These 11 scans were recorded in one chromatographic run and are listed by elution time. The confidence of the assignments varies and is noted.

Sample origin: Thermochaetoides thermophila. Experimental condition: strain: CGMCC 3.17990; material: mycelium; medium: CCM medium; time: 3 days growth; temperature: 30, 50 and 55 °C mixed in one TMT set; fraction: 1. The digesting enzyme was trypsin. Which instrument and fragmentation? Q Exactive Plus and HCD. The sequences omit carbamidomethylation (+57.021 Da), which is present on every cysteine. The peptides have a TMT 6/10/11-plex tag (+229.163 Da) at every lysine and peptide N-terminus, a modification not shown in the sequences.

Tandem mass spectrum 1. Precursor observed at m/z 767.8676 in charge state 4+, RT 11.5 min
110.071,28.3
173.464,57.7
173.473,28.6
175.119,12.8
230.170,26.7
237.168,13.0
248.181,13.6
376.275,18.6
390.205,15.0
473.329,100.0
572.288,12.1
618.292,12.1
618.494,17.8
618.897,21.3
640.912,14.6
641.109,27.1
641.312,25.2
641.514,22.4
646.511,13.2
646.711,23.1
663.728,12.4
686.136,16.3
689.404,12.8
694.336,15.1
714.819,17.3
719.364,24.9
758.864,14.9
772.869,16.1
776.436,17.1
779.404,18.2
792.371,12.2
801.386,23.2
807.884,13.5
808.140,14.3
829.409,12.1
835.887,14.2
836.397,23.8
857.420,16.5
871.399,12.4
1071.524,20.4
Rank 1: SQSHSTTQGQN[Deamidated]SQSASSTDAASSEPK at M+1 (65%) / SQSHSTTQGQNSQ[Deamidated]SASSTDAASSEPK at M+1 (20%)
Measured neutral mass: 3067.441 Da (M+1 peak)
Fragment ions for the leading candidate: 473.329 -> y(2); 110.071 -> imm(H); 230.170 -> tag ion; 376.275 -> y(1); 776.436 -> y(5); 835.887 -> b(14)-H2O++; 237.168 -> y(2)++; 689.404 -> y(4); 871.399 -> b(15)-H2O++; 792.371 -> b(13)-H2O++; 572.288 -> b(9)++

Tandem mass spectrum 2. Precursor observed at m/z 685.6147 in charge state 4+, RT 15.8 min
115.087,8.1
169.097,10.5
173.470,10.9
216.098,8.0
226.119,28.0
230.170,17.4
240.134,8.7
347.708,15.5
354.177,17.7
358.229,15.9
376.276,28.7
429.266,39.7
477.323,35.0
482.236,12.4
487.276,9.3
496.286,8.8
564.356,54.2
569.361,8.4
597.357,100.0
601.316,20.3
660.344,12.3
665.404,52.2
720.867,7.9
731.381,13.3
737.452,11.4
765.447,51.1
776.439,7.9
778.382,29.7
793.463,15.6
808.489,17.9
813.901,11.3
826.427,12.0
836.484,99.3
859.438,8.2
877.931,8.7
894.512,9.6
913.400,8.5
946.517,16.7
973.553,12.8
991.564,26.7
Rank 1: QAPAPAAPQQQSENTPTQTSTK (99%)
Share of listed intensity explained: 79%
Measured neutral mass: 2738.430 Da
Fragment ions: 597.357 -> b(4); 836.484 -> b(7); 564.356 -> y(3); 665.404 -> y(4); 765.447 -> b(6); 429.266 -> b(2); 477.323 -> y(2); 376.276 -> y(1); 226.119 -> internal PQ; 991.564 -> y(7); 808.489 -> a(7); 354.177 -> internal PQQ; 230.170 -> tag ion; 358.229 -> b(1); 793.463 -> y(5); 973.553 -> y(7)-H2O; 482.236 -> internal PQQQ; 737.452 -> a(6); 169.097 -> internal AP; 894.512 -> y(6); 487.276 -> y(7)-H2O++; 496.286 -> y(7)++; 240.134 -> internal APA; 569.361 -> a(4); 216.098 -> internal QS; 776.439 -> y(5)-NH3

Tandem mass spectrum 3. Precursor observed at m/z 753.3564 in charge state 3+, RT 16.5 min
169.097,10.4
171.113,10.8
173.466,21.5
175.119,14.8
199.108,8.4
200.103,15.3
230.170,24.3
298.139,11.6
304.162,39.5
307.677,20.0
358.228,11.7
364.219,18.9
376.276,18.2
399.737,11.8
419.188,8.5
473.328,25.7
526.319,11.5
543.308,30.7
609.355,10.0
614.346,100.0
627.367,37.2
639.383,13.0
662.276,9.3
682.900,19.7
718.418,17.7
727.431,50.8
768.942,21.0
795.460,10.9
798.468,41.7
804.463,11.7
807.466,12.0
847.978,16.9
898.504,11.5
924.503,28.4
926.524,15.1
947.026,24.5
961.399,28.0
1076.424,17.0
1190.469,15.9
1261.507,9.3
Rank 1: NAQAIAQAANN[Deamidated]GNQNEDER (98%)
Share of listed intensity explained: 50%
Measured neutral mass: 2257.047 Da
Fragment ions: 614.346 -> b(4); 727.431 -> b(5); 798.468 -> b(6); 304.162 -> y(2); 543.308 -> b(3); 961.399 -> y(8); 230.170 -> tag ion; 1076.424 -> y(9); 1190.469 -> y(10); 200.103 -> internal AQ; 926.524 -> b(7); 175.119 -> y(1); 662.276 -> y(5); 1261.507 -> y(11); 419.188 -> y(3)

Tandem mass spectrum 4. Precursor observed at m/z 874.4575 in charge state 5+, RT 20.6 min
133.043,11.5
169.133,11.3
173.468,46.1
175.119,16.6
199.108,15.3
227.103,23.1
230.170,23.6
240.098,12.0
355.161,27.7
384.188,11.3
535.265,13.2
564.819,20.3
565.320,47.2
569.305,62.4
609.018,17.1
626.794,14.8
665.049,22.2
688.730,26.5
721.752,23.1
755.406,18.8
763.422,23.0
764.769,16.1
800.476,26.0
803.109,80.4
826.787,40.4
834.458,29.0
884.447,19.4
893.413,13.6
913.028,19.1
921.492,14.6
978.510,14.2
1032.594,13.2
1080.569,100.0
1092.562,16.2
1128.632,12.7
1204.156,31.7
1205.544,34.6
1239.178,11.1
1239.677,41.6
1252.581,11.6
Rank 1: KPEEAN[Deamidated]NKPQPAAVEDAPEQEAQQPVESVPAPER (85%)
Share of listed intensity explained: 69%
Measured neutral mass: 4367.251 Da
Fragment ions: 1080.569 -> y(10); 803.109 -> b(16)+++; 569.305 -> y(5); 1239.677 -> b(17)++; 826.787 -> b(17)+++; 1204.156 -> b(16)++; 355.161 -> internal PEQ; 688.730 -> b(13)+++; 800.476 -> b(8)++; 230.170 -> tag ion; 227.103 -> internal PE; 721.752 -> b(14)+++; 665.049 -> b(12)+++; 564.819 -> b(6)++; 884.447 -> y(8); 913.028 -> b(10)++; 755.406 -> y(7); 609.018 -> b(10)+++; 175.119 -> y(1); 764.769 -> b(15)+++; 199.108 -> internal PE-CO; 1032.594 -> b(13)++; 1128.632 -> b(6); 384.188 -> y(3)-NH3

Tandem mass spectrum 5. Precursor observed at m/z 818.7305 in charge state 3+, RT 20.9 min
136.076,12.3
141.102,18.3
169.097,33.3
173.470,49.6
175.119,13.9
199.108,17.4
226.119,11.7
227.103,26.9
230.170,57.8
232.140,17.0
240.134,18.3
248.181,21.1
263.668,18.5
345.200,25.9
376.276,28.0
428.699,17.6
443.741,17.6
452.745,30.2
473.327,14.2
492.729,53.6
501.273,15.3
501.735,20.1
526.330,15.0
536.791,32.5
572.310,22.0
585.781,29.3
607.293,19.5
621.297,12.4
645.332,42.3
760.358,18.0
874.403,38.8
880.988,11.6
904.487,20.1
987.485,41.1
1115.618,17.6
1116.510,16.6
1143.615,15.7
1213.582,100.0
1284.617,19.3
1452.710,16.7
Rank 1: RAS[Phospho]YSQPAAPELNDANVEGR (98%)
Share of listed intensity explained: 83%
Measured neutral mass: 2453.170 Da
Fragment ions: 1213.582 -> y(11); 230.170 -> tag ion; 492.729 -> b(6)-H2O++; 645.332 -> y(6); 987.485 -> y(9); 874.403 -> b(5); 169.097 -> internal PA; 536.791 -> b(8)-H3PO4++; 452.745 -> b(6)-H3PO4++; 585.781 -> b(8)++; 227.103 -> internal PE; 345.200 -> b(4)-H3PO4++; 572.310 -> b(9)-H3PO4++; 904.487 -> b(6)-H3PO4; 501.735 -> b(6)++; 607.293 -> y(11)++; 1284.617 -> y(12); 263.668 -> b(3)-H3PO4++; 240.134 -> internal PAA; 141.102 -> internal PA-CO; 760.358 -> y(7); 428.699 -> b(5)-H2O++; 199.108 -> internal PE-CO; 232.140 -> y(2); 1452.710 -> y(14); 1143.615 -> b(9)-H3PO4; 501.273 -> b(7)-H3PO4++; 526.330 -> b(3)-H3PO4; 175.119 -> y(1); 621.297 -> b(9)++; 136.076 -> imm(Y); 226.119 -> internal QP

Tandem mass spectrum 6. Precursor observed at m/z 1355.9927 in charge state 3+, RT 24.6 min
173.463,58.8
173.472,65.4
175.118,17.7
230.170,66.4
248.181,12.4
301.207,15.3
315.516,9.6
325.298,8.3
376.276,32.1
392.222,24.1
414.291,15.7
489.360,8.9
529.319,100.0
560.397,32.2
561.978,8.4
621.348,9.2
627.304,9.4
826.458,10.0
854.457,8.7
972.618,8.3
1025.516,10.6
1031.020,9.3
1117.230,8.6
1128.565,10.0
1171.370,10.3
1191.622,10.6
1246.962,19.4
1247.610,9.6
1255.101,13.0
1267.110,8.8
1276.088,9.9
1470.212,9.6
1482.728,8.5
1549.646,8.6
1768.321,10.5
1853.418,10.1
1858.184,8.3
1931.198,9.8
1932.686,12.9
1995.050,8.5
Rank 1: ALDPNNPSSSQQSSQEDKCEPDQDCIDAIK at M+2 (85%)
Share of listed intensity explained: 46%
Measured neutral mass: 4064.956 Da (M+2 peak)
Fragment ions: 529.319 -> b(3); 230.170 -> tag ion; 560.397 -> y(3); 376.276 -> y(1); 414.291 -> b(2); 301.207 -> b(1); 1255.101 -> y(17)++; 1025.516 -> y(13)++; 1191.622 -> y(8); 1768.321 -> y(27)++; 826.458 -> a(6); 489.360 -> y(2); 854.457 -> b(6)

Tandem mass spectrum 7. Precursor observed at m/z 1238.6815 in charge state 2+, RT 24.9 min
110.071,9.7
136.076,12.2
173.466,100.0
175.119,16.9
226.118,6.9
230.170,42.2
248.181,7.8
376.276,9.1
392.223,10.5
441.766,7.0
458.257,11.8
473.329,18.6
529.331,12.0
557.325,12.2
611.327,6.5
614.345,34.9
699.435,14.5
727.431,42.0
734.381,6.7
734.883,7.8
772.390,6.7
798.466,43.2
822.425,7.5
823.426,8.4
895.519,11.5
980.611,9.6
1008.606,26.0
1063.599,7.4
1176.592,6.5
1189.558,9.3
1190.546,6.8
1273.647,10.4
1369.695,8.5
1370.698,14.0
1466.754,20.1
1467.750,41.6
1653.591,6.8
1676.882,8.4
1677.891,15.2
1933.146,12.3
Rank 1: NNVGIAPLPPPPANAPGGPGPQGR at M+2 (80%) / NNVGIAPLPPPPAN[Deamidated]APGGPGPQGR at M+1 (10%)
Deamidation and a 13C precursor both add about 1 Da.
Measured neutral mass: 2475.348 Da (M+2 peak)
Fragment ions for the leading candidate: 798.466 -> b(6); 230.170 -> tag ion; 727.431 -> b(5); 1467.750 -> y(16) M+1; 614.345 -> b(4); 1008.606 -> b(8); 1466.754 -> y(16); 175.119 -> y(1); 1677.891 -> y(18) M+1; 699.435 -> a(5); 1370.698 -> y(15) M+1; 557.325 -> b(3); 529.331 -> a(3); 458.257 -> b(2); 895.519 -> b(7); 980.611 -> a(8); 1369.695 -> y(15); 823.426 -> y(9) M+1; 1676.882 -> y(18); 822.425 -> y(9); 226.118 -> internal APG; 611.327 -> y(6)

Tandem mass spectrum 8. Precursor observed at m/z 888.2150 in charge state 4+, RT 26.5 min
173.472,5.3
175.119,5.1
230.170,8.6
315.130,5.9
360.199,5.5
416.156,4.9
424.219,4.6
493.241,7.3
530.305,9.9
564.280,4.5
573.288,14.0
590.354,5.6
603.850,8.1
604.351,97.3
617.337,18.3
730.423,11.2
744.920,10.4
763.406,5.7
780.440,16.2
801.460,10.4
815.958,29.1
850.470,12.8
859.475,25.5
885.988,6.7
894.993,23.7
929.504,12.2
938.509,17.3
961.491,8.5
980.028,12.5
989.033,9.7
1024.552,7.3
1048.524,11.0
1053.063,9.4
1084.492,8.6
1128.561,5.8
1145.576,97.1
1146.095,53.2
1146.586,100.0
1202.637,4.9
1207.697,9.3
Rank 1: TTTTESKPPSAASASTAGADIPSCALSGLANR at M+1 (99%)
Share of listed intensity explained: 93%
Measured neutral mass: 3548.831 Da (M+1 peak)
Fragment ions: 1146.586 -> b(20)++ M+1; 604.351 -> b(7)++; 1145.576 -> y(11); 1146.095 -> b(20)++; 815.958 -> b(12)++; 859.475 -> b(13)++; 894.993 -> b(14)++; 617.337 -> y(6); 938.509 -> b(15)++; 780.440 -> b(11)++; 573.288 -> y(11)++; 850.470 -> b(13)-H2O++; 980.028 -> b(16)-H2O++; 929.504 -> b(15)-H2O++; 730.423 -> y(7); 1048.524 -> y(10); 744.920 -> b(10)++; 801.460 -> y(8); 530.305 -> y(5); 989.033 -> b(16)++; 1053.063 -> b(18)++; 1207.697 -> b(7); 230.170 -> tag ion; 961.491 -> y(9); 1024.552 -> b(17)++; 885.988 -> b(14)-H2O++; 315.130 -> internal AGAD; 763.406 -> b(5); 360.199 -> y(3); 175.119 -> y(1); 1202.637 -> b(21)++; 424.219 -> internal PPSAA

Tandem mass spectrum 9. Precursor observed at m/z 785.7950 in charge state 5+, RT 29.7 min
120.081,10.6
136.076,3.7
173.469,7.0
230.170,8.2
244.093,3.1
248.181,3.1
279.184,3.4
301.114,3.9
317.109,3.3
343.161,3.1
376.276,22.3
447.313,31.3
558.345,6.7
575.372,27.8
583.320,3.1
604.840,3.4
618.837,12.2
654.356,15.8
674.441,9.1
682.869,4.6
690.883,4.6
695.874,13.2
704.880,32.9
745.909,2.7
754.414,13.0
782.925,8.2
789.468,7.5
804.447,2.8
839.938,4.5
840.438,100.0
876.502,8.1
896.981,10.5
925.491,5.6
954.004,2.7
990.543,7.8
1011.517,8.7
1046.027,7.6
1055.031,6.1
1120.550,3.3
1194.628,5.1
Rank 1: GGPQRPGQTGAATVGDIGGDSMFVDQGFNSDVQAK at M+2 (95%)
Share of listed intensity explained: 91%
Measured neutral mass: 3923.939 Da (M+2 peak)
Fragment ions: 840.438 -> b(16)++; 704.880 -> b(13)++; 447.313 -> y(2); 575.372 -> y(3); 376.276 -> y(1); 654.356 -> b(12)++; 695.874 -> b(13)-H2O++; 754.414 -> b(14)++; 618.837 -> b(11)++; 120.081 -> imm(F); 896.981 -> b(17)++; 674.441 -> y(4); 1011.517 -> b(20)++; 782.925 -> b(15)++; 230.170 -> tag ion; 876.502 -> y(6); 990.543 -> y(7); 1046.027 -> b(21)-H2O++; 789.468 -> y(5); 558.345 -> y(3)-NH3; 1055.031 -> b(21)++; 925.491 -> b(18)++; 1194.628 -> y(9); 301.114 -> internal DQG; 317.109 -> internal NSD; 1120.550 -> b(22)++; 244.093 -> internal DQ; 583.320 -> b(10)++; 343.161 -> internal VDQ; 954.004 -> b(19)++

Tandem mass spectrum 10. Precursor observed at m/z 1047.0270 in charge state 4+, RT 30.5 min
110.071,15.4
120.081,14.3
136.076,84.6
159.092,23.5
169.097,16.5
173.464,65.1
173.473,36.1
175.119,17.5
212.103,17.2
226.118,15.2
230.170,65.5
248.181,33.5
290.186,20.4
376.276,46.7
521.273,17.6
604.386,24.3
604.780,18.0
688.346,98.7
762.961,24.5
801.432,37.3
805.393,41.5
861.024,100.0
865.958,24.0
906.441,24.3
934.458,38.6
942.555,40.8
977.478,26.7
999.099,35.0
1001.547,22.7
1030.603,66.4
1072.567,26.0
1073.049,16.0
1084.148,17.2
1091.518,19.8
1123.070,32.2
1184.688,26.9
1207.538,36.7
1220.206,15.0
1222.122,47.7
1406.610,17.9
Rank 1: VDGETGSSDAQPKPSTQTPTPPATATMASILPPSMTR at M+1 (55%)
Measured neutral mass: 4184.079 Da (M+1 peak)
Fragment ions: 688.346 -> y(6); 230.170 -> tag ion; 1222.122 -> b(20)++; 801.432 -> y(7); 1123.070 -> b(18)++; 1072.567 -> y(10); 865.958 -> b(13)++; 1001.547 -> y(9); 175.119 -> y(1)

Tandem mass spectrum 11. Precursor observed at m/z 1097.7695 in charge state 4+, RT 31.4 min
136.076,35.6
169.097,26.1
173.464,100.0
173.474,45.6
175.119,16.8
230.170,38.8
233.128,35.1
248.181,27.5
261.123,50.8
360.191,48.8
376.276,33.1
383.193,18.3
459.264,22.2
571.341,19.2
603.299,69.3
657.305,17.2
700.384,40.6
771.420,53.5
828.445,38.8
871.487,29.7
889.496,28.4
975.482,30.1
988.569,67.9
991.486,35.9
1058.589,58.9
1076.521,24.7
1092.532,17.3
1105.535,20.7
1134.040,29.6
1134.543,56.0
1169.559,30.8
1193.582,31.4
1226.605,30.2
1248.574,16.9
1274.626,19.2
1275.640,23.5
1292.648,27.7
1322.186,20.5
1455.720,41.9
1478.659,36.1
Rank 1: AAAQEAGM[Oxidation]TGDTEPYVVIAGPANTYAHYVTTPEEYAVQR at M+1 (80%)
Measured neutral mass: 4387.049 Da (M+1 peak)
Fragment ions: 1134.543 -> y(20)++ M+1; 771.420 -> b(6); 261.123 -> internal PY; 360.191 -> internal PYV; 1455.720 -> y(12); 700.384 -> b(5); 230.170 -> tag ion; 828.445 -> b(7); 1478.659 -> b(13); 991.486 -> y(8); 136.076 -> imm(Y); 233.128 -> internal PY-CO; 1193.582 -> y(10); 1169.559 -> y(21)++; 975.482 -> b(8); 1134.040 -> y(20)++; 1292.648 -> y(11); 169.097 -> internal PA; 1076.521 -> b(9); 1275.640 -> y(23)++; 459.264 -> internal PYVV; 1105.535 -> y(19)++; 571.341 -> b(4); 1274.626 -> y(11)-H2O; 1092.532 -> y(9); 1248.574 -> b(11); 175.119 -> y(1)